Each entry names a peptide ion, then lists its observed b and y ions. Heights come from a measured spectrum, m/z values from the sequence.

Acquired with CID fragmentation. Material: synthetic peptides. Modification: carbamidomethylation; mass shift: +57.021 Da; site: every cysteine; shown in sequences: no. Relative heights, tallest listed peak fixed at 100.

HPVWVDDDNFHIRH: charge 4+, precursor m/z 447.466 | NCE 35
[156.077, 1] y1
[188.112, 1] y4+++
[213.135, 1] y3++
[235.119, 5] b2
[237.135, 1] y5+++
[260.637, 8] b4++
[281.664, 1] y4++
[310.171, 15] b5++
[312.178, 1] y2
[313.491, 1] y7+++
[334.187, 3] b3
[351.834, 2] y8+++
[355.198, 1] y5++
[367.685, 4] b6++
[390.176, 27] y9+++
[412.220, 1] y6++
[423.199, 19] y10+++
[425.198, 1] b7++
[425.262, 1] y3
[454.867, 1] b11+++
[469.733, 6] y7++
[482.712, 1] b8++
[485.225, 1] y11+++
[492.562, 1] b12+++
[518.248, 6] y12+++
[520.267, 24] b4
[527.247, 19] y8++
[539.733, 1] b9++
[544.595, 1] b13+++
[550.599, 1] y13+++
[562.321, 1] y4
[584.760, 100] y9++
[613.267, 1] b10++
[619.335, 7] b5
[634.294, 16] y10++
[709.389, 1] y5
[727.334, 1] y11++
[734.362, 1] b6
[738.339, 1] b12++
[823.432, 1] y6
[849.389, 1] b7

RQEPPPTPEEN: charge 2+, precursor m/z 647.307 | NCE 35
[262.103, 2] y2
[285.167, 4] b2
[353.188, 1] b6++
[391.146, 1] y3
[414.210, 51] b3
[452.238, 1] b8++
[488.199, 69] y4
[511.262, 8] b4
[516.759, 3] b9++
[581.280, 57] b10++
[589.246, 1] y5
[608.315, 4] b5
[686.299, 3] y6
[705.368, 1] b6
[783.352, 7] y7
[806.416, 100] b7
[880.405, 49] y8
[903.468, 1] b8
[1009.447, 2] y9
[1032.511, 8] b9
[1161.553, 3] b10

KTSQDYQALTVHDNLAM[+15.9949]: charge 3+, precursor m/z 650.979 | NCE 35
[223.124, 1] b4++
[230.150, 1] b2
[237.090, 3] y2
[317.182, 1] b3
[350.174, 1] y3
[358.655, 1] y6++
[362.169, 1] b6++
[408.189, 1] y7++
[426.198, 1] b7++
[445.241, 1] b4
[458.713, 1] y8++
[461.717, 1] b8++
[464.217, 1] y4
[515.255, 1] y9++
[518.259, 1] b9++
[560.267, 1] b5
[568.783, 2] b10++
[579.244, 1] y5
[614.803, 1] y11++
[618.317, 1] b11++
[686.846, 1] b12++
[696.335, 1] y12++
[716.303, 1] y6
[723.331, 1] b6
[744.360, 1] b13++
[801.381, 6] b14++
[815.372, 1] y7
[851.389, 1] b7
[857.923, 33] b15++
[861.394, 1] y15++
[893.442, 100] b16++
[911.917, 1] y16++
[916.419, 2] y8
[922.427, 1] b8
[1029.503, 1] y9
[1035.510, 1] b9
[1100.541, 1] y10
[1136.558, 1] b10
[1228.599, 1] y11
[1235.627, 1] b11
[1372.686, 1] b12

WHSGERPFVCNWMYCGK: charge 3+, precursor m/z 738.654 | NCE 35
[234.603, 1] b4++
[264.118, 1] y4++
[324.146, 15] b2
[364.165, 1] y3
[377.175, 1] b6++
[411.178, 3] b3
[422.678, 1] y6++
[425.701, 1] b7++
[468.199, 1] b4
[479.699, 1] y7++
[499.236, 1] b8++
[527.228, 2] y4
[559.714, 1] y8++
[609.249, 2] y9++
[658.269, 2] y5
[685.807, 3] b11++
[731.309, 16] y11++
[753.343, 1] b6
[778.846, 4] b12++
[809.360, 2] y12++
[844.348, 4] y6
[844.366, 4] b13++
[850.395, 1] b7
[902.392, 21] y14++
[925.898, 1] b14++
[945.908, 100] y15++
[958.391, 1] y7
[1005.913, 4] b15++
[1014.437, 4] y16++
[1034.424, 2] b16++
[1096.532, 1] b9
[1118.422, 2] y8
[1217.490, 1] y9
[1256.563, 1] b10
[1364.558, 1] y10
[1461.611, 1] y11
[1556.685, 1] b12
[1687.726, 1] b13

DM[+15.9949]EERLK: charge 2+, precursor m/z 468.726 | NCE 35
[147.113, 5] y1
[260.197, 3] y2
[263.070, 9] b2
[273.174, 1] y4++
[337.695, 4] y5++
[339.132, 3] b5++
[392.112, 7] b3
[411.213, 100] y6++
[416.298, 19] y3
[521.155, 5] b4
[545.341, 18] y4
[674.383, 38] y5
[677.256, 6] b5
[790.340, 17] b6
[821.419, 1] y6